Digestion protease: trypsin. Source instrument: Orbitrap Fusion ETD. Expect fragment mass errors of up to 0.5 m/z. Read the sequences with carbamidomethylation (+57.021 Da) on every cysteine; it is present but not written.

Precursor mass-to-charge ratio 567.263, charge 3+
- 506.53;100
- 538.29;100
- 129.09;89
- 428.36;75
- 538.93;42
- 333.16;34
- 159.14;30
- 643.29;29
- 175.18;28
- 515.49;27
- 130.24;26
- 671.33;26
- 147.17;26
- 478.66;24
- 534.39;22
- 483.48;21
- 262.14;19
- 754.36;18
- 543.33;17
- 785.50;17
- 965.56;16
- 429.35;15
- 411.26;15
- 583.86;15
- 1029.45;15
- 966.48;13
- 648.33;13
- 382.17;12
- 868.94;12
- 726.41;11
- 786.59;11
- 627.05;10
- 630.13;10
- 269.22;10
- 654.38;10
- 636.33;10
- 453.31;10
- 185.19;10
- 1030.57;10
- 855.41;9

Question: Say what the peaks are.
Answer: 147.17 -> y1 +K | 785.50 -> y7 | 129.09 -> y1-H2O | 643.29 -> a6 | 333.16 -> y2 or b3 | 506.53 -> b9-H2O++ or y9-H2O++ | 515.49 -> y9++ or b9++ | 534.39 -> y5 or b5 | 583.86 -> y10++ or b10++ | 654.38 -> b6-NH3 or y6-NH3 | 671.33 -> y6 or b6 | 1029.45 -> y9 or b9 | 159.14 -> immonium W

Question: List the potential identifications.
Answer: KGFNSHPM[Oxidation]NHGGSWK, probability 0.99